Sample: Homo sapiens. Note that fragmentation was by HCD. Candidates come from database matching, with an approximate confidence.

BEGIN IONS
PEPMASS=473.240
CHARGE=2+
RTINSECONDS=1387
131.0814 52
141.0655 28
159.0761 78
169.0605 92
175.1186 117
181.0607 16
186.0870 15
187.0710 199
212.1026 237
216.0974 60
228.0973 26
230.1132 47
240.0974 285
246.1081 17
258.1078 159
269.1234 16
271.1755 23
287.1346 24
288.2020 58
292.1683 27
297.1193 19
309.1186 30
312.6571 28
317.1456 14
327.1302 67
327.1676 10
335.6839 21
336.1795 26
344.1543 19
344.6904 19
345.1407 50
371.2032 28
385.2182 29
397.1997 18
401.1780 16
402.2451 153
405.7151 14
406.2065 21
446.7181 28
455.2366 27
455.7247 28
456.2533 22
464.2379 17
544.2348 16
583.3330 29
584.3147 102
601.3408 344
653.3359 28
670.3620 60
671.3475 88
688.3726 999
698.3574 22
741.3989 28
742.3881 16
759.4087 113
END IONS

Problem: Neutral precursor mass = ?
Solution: From (m/z − 1.00728) × 2 we get 944.465 Da.

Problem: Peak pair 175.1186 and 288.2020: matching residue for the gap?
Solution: The difference is 113.0834, which corresponds to leucine or isoleucine (L/I), residue mass 113.0841.

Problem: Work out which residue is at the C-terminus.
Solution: The residue is arginine (R).

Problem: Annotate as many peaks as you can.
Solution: 175.1186 is y1, 288.2020 is y2, 402.2451 is y3, 601.3408 is y5, 688.3726 is y6, 344.6904 is y6^2, 759.4087 is y7, 187.0710 is b2, 258.1078 is b3, 345.1407 is b4, 544.2348 is b6, 271.1755 is y2-17, 385.2182 is y3-17, 456.2533 is y4-17, 584.3147 is y5-17, 670.3620 is y6-18, 671.3475 is y6-17, 335.6839 is y6-18^2, 336.1795 is y6-17^2, 741.3989 is y7-18, 742.3881 is y7-17, 371.2032 is y7-18^2, 169.0605 is b2-18, 240.0974 is b3-18, 327.1302 is b4-18, 159.0761 is a2, 230.1132 is a3, 317.1456 is a4, 464.2379 is precursor-18^2, 186.0870 is int. AN, 216.0974 is int. SQ, 228.0973 is int. SAS-18, 246.1081 is int. SAS, 269.1234 is int. ASQ-18, 287.1346 is int. ASQ, 401.1780 is int. SQAN

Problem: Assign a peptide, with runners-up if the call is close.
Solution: (+42.01)-GSASQANIR
Est. probability: 99%

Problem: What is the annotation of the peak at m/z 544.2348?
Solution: Ion: b6. m/z: 544.2348. Corresponds to the first 6 residues (GSASQA), charge 1+.

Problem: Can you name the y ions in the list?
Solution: y1, y2, y3, y5, y6 and y7.

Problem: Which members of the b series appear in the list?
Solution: b2, b3, b4 and b6.